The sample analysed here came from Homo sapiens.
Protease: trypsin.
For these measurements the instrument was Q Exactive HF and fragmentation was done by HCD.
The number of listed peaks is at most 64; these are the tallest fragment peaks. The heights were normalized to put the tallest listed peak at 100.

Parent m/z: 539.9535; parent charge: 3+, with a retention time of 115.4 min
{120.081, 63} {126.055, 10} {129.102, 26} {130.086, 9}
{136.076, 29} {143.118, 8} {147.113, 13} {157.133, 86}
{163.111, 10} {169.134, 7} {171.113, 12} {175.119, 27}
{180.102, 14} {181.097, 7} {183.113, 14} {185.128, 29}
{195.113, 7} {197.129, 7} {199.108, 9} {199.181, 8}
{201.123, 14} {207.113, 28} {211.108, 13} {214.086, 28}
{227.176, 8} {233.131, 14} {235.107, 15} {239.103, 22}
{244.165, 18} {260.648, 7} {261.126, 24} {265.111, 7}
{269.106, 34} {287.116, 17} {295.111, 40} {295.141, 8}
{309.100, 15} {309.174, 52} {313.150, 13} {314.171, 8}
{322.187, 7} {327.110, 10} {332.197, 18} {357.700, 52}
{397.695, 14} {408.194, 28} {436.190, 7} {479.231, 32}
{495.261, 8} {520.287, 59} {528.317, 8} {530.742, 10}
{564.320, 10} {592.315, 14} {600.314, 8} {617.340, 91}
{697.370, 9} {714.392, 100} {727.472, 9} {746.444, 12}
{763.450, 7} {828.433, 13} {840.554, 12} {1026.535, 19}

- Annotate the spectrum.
  714.392  y6+
617.340  y5+
157.133  a2+
120.081  immonium F
520.287  y4+
309.174  y5++
357.700  y6++
295.111  internal FM[+15.9949]
479.231  b4+
185.128  b2+
408.194  internal IFM[+15.9949]
175.119  y1+
261.126  internal M[+15.9949]I
1026.535  y9+
332.197  b3+
592.315  b5+
233.131  internal M[+15.9949]I-CO
828.433  y7+
313.150  internal PTN
171.113  internal PT-CO
564.320  a5+
697.370  y6-NH3+
199.108  internal PT
528.317  b5-CH4SO+
295.141  internal PTN-H2O
600.314  y5-NH3+
181.097  internal PT-H2O
260.648  y4++
322.187  y2+
195.113  internal PP

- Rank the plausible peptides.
  AIFM[+15.9949]IPTNPPPTFR
Estimated confidence: 0.99